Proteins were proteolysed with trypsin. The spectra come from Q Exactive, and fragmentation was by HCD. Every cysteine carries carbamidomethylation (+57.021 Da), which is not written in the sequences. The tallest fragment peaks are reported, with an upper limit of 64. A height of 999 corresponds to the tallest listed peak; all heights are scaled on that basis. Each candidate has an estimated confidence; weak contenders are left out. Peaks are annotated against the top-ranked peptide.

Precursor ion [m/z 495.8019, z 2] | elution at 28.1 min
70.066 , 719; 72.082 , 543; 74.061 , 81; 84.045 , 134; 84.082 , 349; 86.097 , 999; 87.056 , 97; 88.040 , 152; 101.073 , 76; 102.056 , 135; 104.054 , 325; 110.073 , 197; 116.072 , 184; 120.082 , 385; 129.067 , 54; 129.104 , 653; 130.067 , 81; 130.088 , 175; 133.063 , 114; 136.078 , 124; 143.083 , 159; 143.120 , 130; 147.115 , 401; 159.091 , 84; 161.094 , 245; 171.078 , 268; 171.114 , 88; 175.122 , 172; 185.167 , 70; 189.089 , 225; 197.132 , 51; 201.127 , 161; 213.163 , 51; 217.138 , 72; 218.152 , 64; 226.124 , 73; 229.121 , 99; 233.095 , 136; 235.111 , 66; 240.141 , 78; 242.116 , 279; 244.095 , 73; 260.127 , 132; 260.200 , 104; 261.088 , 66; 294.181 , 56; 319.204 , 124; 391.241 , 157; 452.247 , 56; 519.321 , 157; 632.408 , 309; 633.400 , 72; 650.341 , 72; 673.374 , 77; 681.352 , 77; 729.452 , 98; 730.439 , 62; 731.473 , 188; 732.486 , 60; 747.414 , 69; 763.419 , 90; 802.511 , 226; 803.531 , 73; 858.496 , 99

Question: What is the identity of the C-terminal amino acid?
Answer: Lysine, i.e. K.

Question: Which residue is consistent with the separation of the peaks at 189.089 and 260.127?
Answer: Measured gap 71.038 versus residue mass 71.037: a match to alanine (A).

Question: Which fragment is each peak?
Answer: 147.115 = y1; 218.152 = y2; 319.204 = y3; 519.321 = y5; 632.408 = y6; 731.473 = y7; 802.511 = y8; 189.089 = b2; 260.127 = b3; 129.104 = y1-H2O; 130.088 = y1-NH3; 201.127 = y2-NH3; 171.078 = b2-H2O; 242.116 = b3-H2O; 161.094 = a2; 143.120 = internal-AV-CO; 171.114 = internal-AV; 185.167 = internal-VL-CO; 213.163 = internal-VL; 72.082 = imm. V; 74.061 = imm. T; 84.082 = imm. K-NH3; 86.097 = imm. L/I

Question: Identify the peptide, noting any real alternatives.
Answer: STAVLSITAK
Confidence: confident

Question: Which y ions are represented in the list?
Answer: y1, y2, y3, y5, y6, y7 and y8.

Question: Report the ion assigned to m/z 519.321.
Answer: Peak m/z 519.321 -> y5: the last 5 residues (SITAK), charge 1+.